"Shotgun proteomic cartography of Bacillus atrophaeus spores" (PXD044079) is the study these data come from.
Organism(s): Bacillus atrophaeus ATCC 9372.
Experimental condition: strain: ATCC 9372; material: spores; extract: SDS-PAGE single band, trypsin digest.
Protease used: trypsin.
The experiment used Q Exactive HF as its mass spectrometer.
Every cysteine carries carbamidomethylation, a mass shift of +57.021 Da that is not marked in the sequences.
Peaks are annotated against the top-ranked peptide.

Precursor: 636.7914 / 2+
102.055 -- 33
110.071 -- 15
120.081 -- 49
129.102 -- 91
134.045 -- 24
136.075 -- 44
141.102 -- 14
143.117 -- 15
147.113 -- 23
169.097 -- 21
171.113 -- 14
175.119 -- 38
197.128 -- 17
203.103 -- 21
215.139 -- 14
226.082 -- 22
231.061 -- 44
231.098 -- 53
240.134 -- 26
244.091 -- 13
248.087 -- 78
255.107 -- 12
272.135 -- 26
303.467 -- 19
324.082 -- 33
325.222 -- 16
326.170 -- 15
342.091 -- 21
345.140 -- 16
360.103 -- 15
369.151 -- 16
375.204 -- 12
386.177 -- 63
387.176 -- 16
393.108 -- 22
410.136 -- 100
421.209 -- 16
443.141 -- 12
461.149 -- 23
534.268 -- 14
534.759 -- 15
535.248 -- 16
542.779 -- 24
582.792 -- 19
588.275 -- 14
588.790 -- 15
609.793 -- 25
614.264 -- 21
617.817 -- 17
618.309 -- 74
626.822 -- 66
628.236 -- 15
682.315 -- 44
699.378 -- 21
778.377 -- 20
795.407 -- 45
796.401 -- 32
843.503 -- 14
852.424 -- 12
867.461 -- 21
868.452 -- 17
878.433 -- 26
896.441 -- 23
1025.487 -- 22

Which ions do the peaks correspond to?
ion	m/z
y1+ +D	134.045
y2+ +N	248.087
b3+ +KYE	421.209
b4+ +N	535.248
b5+ +F	682.315
b6+ +L	795.407
b7+ +T	896.441
b8+ +E	1025.487
y2-NH3+	231.061
y3-NH3+	360.103
y4-NH3+	461.149
b6-NH3+	778.377
b7-H2O+	878.433
a7+	868.452
internal TEN	345.140
internal NFL	375.204
immonium E	102.055
immonium F	120.081
immonium Y	136.075

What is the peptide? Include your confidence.
KYENFLTEND (99%)

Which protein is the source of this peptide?
Glycerol uptake operon antiterminator regulatory protein (BATR1942_02235, A0ABM5LUI1), residues 182 to 191.

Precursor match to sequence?
Since the calculated m/z is 636.7908, the error works out to +1.0 ppm.

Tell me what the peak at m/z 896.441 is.
m/z 896.441: b7+, the first 7 residues (KYENFLT), charge 1+.